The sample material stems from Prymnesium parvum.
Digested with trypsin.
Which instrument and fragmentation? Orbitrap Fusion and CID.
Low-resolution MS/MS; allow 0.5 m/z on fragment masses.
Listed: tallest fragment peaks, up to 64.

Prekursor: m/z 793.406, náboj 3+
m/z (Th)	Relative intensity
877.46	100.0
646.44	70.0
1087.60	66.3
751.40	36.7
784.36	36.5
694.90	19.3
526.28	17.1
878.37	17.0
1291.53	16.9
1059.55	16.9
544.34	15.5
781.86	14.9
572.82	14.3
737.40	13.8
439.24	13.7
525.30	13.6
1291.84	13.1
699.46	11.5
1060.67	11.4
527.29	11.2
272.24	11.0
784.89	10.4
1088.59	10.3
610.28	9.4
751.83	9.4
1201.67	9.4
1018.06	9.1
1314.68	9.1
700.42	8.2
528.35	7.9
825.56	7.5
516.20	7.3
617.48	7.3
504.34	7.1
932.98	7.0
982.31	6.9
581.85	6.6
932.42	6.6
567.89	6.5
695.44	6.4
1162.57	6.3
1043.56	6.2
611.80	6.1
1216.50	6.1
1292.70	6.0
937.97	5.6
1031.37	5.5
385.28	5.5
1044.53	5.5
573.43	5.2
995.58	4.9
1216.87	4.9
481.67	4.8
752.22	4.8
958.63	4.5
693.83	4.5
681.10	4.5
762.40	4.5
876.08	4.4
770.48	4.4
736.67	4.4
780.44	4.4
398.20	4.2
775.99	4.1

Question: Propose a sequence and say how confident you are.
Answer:
#1 IFNEHALHSIEPLPYLDNQK - firm, 99%

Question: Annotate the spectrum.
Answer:
617.48: y5
780.44: y6
877.46: y7
439.24: y7 2+
1087.60: y9
544.34: y9 2+
1216.50: y10
1059.55: y18 2+
525.30: b9 2+
1162.57: b10
581.85: b10 2+
1291.53: b11
646.44: b11 2+
694.90: b12 2+
751.40: b13 2+
995.58: b17 2+
762.40: y6-H2O
572.82: b10-H2O 2+
1043.56: b18-H2O 2+
878.37: y7 13C
1088.59: y9 13C

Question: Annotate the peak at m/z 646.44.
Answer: m/z 646.44 represents b11 2+, namely the first 11 residues (IFNEHALHSIE), charge 2+.

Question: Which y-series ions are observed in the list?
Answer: y5, y6, y7, y9, y10 and y18.